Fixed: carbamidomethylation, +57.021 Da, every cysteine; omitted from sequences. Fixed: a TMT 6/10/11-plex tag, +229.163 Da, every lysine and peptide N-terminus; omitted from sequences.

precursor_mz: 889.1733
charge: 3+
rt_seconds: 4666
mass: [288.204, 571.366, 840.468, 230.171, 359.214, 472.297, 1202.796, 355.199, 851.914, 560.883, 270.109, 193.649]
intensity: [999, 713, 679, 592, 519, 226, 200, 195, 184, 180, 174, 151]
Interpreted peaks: 288.204 = y2 +IR | 359.214 = b1 +E | 472.297 = b2 +I | 571.366 = b3 +V | 840.468 = b6 +PGD | 270.109 = int PGD | 230.171 = cleaved tag
Candidate: EIVPGDIVEVSVGDKVPADIR
Posterior probability: 90%
Modifications: only the fixed ones | Calculated monoisotopic mass: 2664.5104 Da | Backbone bonds with an ion: 5 of 20 | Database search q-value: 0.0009

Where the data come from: Sample organism: Danio rerio. The sample: material: testis; time: 21 days exposure. Digestion was done with trypsin. The instrument used was Q Exactive.